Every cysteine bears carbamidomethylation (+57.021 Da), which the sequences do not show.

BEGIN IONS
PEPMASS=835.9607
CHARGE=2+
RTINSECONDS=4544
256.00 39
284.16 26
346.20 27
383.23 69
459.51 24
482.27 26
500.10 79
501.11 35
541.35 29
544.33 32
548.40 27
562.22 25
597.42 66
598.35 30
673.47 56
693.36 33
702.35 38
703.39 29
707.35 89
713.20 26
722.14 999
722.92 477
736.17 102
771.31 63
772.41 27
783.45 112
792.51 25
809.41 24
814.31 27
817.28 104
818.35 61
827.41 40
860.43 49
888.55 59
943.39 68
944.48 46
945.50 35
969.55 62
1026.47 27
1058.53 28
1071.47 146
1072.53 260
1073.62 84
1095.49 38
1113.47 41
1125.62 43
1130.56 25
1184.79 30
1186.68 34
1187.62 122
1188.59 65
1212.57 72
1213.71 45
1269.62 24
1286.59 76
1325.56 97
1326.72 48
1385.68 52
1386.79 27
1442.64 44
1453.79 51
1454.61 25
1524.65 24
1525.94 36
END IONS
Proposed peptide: AEALRIEGEGSVLQAK
Posterior probability: 0.99
Molecular formula: C71H123N21O25 | Calculated monoisotopic mass: 1669.8999 Da | Error: +4.2 ppm | Cleavages seen: 9 of 15 | Protein: Major vault protein (MVP, A0A8C0SNT7) | Species: Canis lupus
Explained peaks: 346.20 [y3+], 702.35 [y7+], 736.17 [y14++], 783.45 [b7+], 888.55 [y9+], 969.55 [b9+], 1026.47 [b10+], 1095.49 [b11-H2O+], 1130.56 [y11+], 1212.57 [b12+], 1213.71 [b12+ 13C], 1269.62 [y12-NH3+], 1286.59 [y12+], 1325.56 [b13+], 1326.72 [b13+ 13C], 1524.65 [b15+]

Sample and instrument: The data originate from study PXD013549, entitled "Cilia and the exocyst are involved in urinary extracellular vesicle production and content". Organism of origin: Canis lupus familiaris. Experimental condition: strain: MDCK; material: extracellular vesicles from conditioned medium; medium: MEM with 5% exosome-depleted FBS; extract: ultracentrifugation pellet, tryptic digest. The protease used was trypsin. The instrument was LTQ Orbitrap Elite. Fragment tolerance: 0.5 m/z.